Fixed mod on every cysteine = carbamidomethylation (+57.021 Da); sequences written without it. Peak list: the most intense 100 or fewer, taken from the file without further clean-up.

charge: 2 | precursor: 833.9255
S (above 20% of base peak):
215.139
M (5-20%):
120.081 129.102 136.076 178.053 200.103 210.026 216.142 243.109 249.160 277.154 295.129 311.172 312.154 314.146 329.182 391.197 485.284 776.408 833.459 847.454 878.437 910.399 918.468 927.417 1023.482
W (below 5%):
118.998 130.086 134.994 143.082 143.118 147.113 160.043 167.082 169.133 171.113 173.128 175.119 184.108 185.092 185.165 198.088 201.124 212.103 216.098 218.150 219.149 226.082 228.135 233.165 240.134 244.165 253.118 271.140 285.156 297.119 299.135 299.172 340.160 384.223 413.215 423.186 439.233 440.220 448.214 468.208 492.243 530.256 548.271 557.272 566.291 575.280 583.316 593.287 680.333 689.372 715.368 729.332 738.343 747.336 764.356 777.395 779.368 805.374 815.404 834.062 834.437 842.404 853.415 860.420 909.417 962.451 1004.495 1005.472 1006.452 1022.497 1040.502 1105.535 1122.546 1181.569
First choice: YLNTTYNGIVAQNPV, 99%
Modified residues: none | Monoisotopic mass: 1665.8362 Da | Matched intensity: 54% | Cleavages seen: 8 of 14 | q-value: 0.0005 | Organism: Saccharomyces cerevisiae | Order taken from the database: Y1-L2, Y6-G8, V10-Q12, P14-V15
Assigned peaks: immonium Y 136.076 | int(GI-CO) 143.118 | int(GI) 171.113 | int(NP-CO) 184.108 | int(NT-H2O) 198.088 | int(AQ) 200.103 | int(NP) 212.103 | y2 215.139 | int(NT) 216.098 | y2 iso1 216.142 | int(LN) 228.135 | int(QN) 243.109 | a2 249.160 | b2 277.154 | int(NGI) 285.156 | int(VAQ) 299.172 | y3-H2O 311.172 | y3-NH3 312.154 | int(AQN) 314.146 | y3 329.182 | int(QNP) 340.160 | int(NGIV) 384.223 | b3 391.197 | int(VAQN) 413.215 | b4 492.243 | b5-H2O 575.280 | b5 593.287 | b6-H2O 738.343 | b8-H2O 909.417 | b8-NH3 910.399 | b8 927.417 | b9-H2O 1022.497 | b9-NH3 1023.482 | b9 1040.502 | b10-NH3 1122.546

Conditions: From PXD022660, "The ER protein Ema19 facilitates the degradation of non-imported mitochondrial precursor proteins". The study's record names Chlamydomonas reinhardtii and Saccharomyces cerevisiae. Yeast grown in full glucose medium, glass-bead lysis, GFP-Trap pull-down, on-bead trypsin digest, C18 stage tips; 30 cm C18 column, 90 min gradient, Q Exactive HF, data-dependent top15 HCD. The sample: material: cell lysate; medium: full medium with 2% glucose; extract: GFP-Trap co-immunoprecipitation, on-bead tryptic digest. The protease here was trypsin. The instrument was Q Exactive HF. The software merged each recognised isotope cluster into one peak at charge 1.